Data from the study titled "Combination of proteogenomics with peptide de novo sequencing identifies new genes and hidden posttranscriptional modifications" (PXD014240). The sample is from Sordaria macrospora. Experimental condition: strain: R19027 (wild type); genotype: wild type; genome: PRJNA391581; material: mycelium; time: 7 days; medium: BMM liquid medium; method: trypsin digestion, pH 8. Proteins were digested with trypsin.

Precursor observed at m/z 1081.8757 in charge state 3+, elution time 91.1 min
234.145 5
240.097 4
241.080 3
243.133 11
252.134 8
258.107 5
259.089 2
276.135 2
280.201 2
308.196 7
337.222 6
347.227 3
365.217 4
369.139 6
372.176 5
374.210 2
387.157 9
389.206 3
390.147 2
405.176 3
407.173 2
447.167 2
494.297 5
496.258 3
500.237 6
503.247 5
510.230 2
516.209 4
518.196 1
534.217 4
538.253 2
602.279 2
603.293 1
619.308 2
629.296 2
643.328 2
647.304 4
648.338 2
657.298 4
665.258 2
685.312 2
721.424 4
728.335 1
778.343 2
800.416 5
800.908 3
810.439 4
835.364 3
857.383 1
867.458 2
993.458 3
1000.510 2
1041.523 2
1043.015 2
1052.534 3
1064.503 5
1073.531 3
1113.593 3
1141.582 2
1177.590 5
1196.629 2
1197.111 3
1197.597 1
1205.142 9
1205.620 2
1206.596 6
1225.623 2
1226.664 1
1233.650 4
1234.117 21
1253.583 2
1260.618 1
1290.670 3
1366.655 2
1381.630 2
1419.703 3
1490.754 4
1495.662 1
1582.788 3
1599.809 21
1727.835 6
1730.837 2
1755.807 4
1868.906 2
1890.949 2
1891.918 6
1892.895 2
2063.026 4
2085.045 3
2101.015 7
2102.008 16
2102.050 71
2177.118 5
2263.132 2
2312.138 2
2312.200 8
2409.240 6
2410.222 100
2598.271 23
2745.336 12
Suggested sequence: IEEQFMGPPIPLYEPLEDGRND(-18.01)NIFISK (weak); else IEEQFMGPPIPLYEPLED(-18.01)GRNDNIFISK (weak)
The doubt is over which residue is modified.
Source protein: Rab GDP dissociation inhibitor (SMACR_01701, A0A8S9A132); Residues: 397-424; Species: Sordaria macrospora; Precursor neutral mass: 3242.605 Da
Ions assigned (first sequence): [(2102.050, "y18"), (1599.809, "y14"), (243.133, "b2"), (252.134, "GPP internal"), (2312.200, "y20"), (308.196, "PPI internal"), (2409.240, "y21"), (1891.918, "y16"), (500.237, "b4"), (372.176, "b3"), (494.297, "y4"), (503.247, "PLYE internal"), (800.416, "y14(2+)"), (234.145, "y2"), (534.217, "EEQF internal"), (647.304, "b5"), (721.424, "y6"), (365.217, "GPPI internal"), (405.176, "EQF internal"), (835.364, "b7"), (1582.788, "y14-NH3"), (347.227, "y3"), (619.308, "a5"), (778.343, "b6"), (407.173, "QFM internal"), (374.210, "PLY internal"), (1043.015, "y18-NH3(2+)"), (1253.583, "b22-NH3(2+)"), (1366.655, "b24-H2O(2+)"), (629.296, "b5-H2O"), (2312.138, "b20")]